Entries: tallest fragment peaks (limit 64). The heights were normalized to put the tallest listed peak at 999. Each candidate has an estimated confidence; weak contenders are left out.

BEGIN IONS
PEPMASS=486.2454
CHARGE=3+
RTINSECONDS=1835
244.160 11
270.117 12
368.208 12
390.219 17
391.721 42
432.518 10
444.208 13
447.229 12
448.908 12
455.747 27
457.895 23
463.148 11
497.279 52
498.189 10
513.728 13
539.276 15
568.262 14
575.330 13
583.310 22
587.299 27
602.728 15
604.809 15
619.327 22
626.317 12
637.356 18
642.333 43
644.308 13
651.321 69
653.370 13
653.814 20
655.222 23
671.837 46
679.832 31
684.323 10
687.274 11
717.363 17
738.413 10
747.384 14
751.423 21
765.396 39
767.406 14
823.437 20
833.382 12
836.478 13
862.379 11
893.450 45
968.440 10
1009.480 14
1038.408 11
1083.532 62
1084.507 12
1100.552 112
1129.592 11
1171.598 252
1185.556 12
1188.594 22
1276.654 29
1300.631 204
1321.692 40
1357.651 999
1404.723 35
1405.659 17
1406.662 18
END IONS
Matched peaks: 497.279 [y5]; 455.747 [y8 2+ +QER]; 1100.552 [y9 +W(+3.99)]; 1171.598 [y10 +A]; 1300.631 [y11 +E]; 1357.651 [y12 +G]; 1185.556 [b11]; 765.396 [y7-NH3]; 893.450 [y8-NH3]; 447.229 [y8-NH3 2+]; 1083.532 [y9-NH3]
Best candidate: VGEAW(+3.99)QERPGAPR
Probability correct: 0.90
Competing matches: none
PTMs: oxidation to kynurenine on W5
Formula: C62H97N21O20
Mass error: -5.1 ppm
Matched intensity: 65%
Bonds covered: 7 of 12
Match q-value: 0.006
Measured neutral mass: 1455.714 Da

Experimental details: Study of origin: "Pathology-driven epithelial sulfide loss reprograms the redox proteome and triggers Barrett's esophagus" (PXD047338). The specimen is from Homo sapiens. The sample: material: esophageal biopsy. The proteins underwent trypsin digestion. MS/MS acquired on timsTOF Pro 2.